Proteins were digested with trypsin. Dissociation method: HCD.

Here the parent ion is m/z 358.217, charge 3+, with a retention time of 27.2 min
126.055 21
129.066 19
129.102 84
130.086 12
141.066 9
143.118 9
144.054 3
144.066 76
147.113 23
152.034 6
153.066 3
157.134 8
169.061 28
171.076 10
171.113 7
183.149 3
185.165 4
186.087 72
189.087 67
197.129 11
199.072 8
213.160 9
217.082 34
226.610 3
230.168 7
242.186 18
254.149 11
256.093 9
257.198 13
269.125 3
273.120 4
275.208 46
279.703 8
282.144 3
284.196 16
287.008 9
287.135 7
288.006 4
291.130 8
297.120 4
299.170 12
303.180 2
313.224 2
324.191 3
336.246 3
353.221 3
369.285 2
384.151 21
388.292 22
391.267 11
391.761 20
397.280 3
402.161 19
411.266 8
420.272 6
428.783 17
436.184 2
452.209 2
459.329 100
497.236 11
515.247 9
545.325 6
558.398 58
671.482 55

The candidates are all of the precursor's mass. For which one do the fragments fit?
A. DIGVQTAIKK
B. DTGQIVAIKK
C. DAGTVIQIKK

Selected: B, DTGQIVAIKK. The b and y ions that match come to 5 for A, 13 for B and 3 for C.

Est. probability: 0.99
Peaks accounted for: 147.113: y1, 275.208: y2, 388.292: y3, 459.329: y4, 230.168: y4++, 558.398: y5, 279.703: y5++, 671.482: y6, 336.246: y6++, 428.783: y8++, 217.082: b2, 402.161: b4, 515.247: b5, 129.102: y1-H2O, 130.086: y1-NH3, 257.198: y2-H2O, 391.761: y7-NH3++, 420.272: y8-NH3++, 199.072: b2-H2O, 256.093: b3-H2O, 384.151: b4-H2O, 497.236: b5-H2O, 189.087: a2, 143.118: internal VA-CO, 171.113: internal VA, 185.165: internal IV-CO, 186.087: internal GQ, 213.160: internal IV, 242.186: internal IK, 269.125: internal TGQ-H2O, 284.196: internal IVA, 287.135: internal TGQ, 299.170: internal GQI, 313.224: internal AIK, 397.280: internal IVAI